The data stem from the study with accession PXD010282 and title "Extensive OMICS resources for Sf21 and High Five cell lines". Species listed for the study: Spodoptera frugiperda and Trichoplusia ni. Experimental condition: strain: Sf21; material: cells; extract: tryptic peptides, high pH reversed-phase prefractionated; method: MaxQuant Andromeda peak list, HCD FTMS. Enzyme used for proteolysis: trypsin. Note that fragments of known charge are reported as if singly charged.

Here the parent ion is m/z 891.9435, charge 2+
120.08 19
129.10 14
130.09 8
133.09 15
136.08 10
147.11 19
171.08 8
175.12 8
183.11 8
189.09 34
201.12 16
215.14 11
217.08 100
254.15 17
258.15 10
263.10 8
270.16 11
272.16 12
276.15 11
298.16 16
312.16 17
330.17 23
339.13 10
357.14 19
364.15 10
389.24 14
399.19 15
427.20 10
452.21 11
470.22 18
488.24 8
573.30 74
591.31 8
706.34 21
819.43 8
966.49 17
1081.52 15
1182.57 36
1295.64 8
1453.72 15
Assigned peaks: 147.11 -> y1 +K | 276.15 -> y2 +E | 389.24 -> y3 +L | 591.31 -> y4 +W[Oxidation] | 706.34 -> y5 +D | 819.43 -> y6 +L | 966.49 -> y7 +F | 1081.52 -> y8 +D | 1182.57 -> y9 +T | 1295.64 -> y10 +L | 1453.72 -> y12 +SA | 217.08 -> b2 +SE | 330.17 -> b3 +I | 488.24 -> b5 +SA | 129.10 -> y1-18 | 130.09 -> y1-17 | 258.15 -> y2-18 | 573.30 -> y4-18 | 312.16 -> b3-18 | 399.19 -> b4-18 | 470.22 -> b5-18 | 189.09 -> a2 | 183.11 -> internal-IS-18 | 201.12 -> internal-IS | 215.14 -> internal-LT | 254.15 -> internal-ISA-18 | 263.10 -> internal-DF | 272.16 -> internal-ISA | 364.15 -> internal-TDF | 120.08 -> Imm-F
Peptide call: SEISALTDFLDW[Oxidation]LEK
Estimated probability: 90%
PTMs: oxidation on W12; Formula: C81H123N17O28; Calculated monoisotopic mass: 1781.8723 Da; Share of listed intensity explained: 84%; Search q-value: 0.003; Organism: Spodoptera frugiperda; Observed mass: 1781.872 Da